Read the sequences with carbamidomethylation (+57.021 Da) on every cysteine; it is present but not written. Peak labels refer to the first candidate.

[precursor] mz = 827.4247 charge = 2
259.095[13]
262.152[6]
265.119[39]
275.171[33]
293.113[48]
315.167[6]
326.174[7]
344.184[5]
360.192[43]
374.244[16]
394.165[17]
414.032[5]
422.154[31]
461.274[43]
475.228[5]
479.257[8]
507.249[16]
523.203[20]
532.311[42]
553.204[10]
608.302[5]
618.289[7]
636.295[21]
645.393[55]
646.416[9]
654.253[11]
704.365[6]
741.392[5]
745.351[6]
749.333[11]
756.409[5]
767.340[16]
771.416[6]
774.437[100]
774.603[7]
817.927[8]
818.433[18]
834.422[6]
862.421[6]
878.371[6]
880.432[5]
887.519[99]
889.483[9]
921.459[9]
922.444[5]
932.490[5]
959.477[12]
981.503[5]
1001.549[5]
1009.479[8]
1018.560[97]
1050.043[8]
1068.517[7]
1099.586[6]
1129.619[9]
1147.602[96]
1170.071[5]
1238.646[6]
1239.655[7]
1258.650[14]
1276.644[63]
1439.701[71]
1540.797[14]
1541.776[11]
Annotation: [(259.10, "int(EE)"), (265.12, "int(TY)"), (275.17, "y3"), (293.11, "int(YE)"), (315.17, "int(ASVG)"), (360.19, "b3-H2O"), (374.24, "y4"), (422.15, "int(YEE)"), (461.27, "y5"), (507.25, "b4"), (523.20, "int(TYEE)"), (532.31, "y6"), (636.30, "b5"), (645.39, "y7"), (767.34, "b6"), (774.44, "y8"), (818.43, "precursor-H2O 2+"), (887.52, "y9"), (1001.55, "y10-NH3"), (1018.56, "y10"), (1147.60, "y11"), (1258.65, "y12-H2O"), (1276.64, "y12"), (1439.70, "y13")]
Best candidate: ITYEEMLELASVGAK - near certain, 99%
Modified residues: none | Formula: C73H120N16O25S | Calculated mass: 1652.8331 Da | Bonds covered: 11 of 14 | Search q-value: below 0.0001 | Protein match: Aspartokinase (MXAN_3466, Q1D6R0) | Residues: 195-209 | Organism: Myxococcus xanthus | Order taken from the database: I1-T2, G13-K15

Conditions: The material is from Myxococcus xanthus DK 1622. Cells grown exponentially in 1% CTT broth; whole-cell SLS lysis, trypsin digest and DIA, or biotin labelling, streptavidin pull-down and on-bead digest with DDA; nanoLC C18, Orbitrap Exploris 480, HCD. Sample conditions: strain: DK1622 background; material: cells. Digest: trypsin. These are HCD spectra acquired on Orbitrap Exploris 480.